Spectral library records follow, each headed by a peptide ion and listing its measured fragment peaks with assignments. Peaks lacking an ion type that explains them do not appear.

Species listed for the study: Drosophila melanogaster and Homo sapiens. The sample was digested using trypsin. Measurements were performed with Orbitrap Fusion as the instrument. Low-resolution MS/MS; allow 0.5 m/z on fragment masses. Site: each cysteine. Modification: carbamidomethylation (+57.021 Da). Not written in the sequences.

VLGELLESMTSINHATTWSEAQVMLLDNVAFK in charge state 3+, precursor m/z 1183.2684
147.02 422 y1
158.94 285 immonium W
185.11 999 a2
213.18 477 b2
270.16 415 b3
294.23 671 y2
365.16 640 y3
399.15 449 b4
512.25 544 b5
526.16 272 y9 2+
578.18 448 y5
625.22 331 b6
693.18 862 y6
806.29 727 y7
807.28 360 y7 isotope
823.32 222 b8-H2O
919.46 672 y8
1050.47 935 y9
1073.43 418 b10
1100.32 221 b20 2+
1149.47 259 y10
Confidence in the match: 0.99